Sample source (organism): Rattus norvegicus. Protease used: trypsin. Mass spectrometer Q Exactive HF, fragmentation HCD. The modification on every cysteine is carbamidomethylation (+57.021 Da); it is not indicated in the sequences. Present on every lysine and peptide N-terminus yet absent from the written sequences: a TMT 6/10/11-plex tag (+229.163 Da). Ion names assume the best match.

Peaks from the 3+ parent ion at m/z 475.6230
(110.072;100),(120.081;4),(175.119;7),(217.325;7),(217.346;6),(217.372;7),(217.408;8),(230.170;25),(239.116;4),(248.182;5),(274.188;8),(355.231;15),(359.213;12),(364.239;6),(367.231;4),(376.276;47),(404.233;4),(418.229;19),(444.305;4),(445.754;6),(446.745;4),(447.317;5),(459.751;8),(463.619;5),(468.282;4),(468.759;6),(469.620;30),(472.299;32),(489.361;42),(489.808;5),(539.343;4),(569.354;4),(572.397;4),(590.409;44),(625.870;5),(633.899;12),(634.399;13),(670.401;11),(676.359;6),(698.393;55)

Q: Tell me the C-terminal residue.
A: Lysine, symbol K.

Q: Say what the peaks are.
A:
376.276,y1 +K
489.361,y2 +L
590.409,y3 +T
364.239,y4 2+ +H
359.213,b1 +E
472.299,b2 +L
569.354,b3 +P
698.393,b4 +E
418.229,b5 2+ +H
468.759,b6 2+ +T
572.397,y3-H2O
355.231,y4-H2O 2+
468.282,y6-H2O 2+
459.751,b6-H2O 2+
444.305,a2
670.401,a4
469.620,prec-H2O 3+
239.116,internal HT
110.072,H immonium
230.170,tag ion

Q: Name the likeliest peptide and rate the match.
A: {"ELPEHTLK": "99%"}

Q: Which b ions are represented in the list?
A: b1, b2, b3, b4, b5 and b6.

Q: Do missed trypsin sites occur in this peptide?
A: The peptide contains none.

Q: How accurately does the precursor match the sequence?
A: By calculation the m/z is 475.6220, which means an error of +2.2 ppm.

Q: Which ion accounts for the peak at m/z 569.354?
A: What appears at m/z 569.354 is b3, namely the first 3 residues (ELP), charge 1+.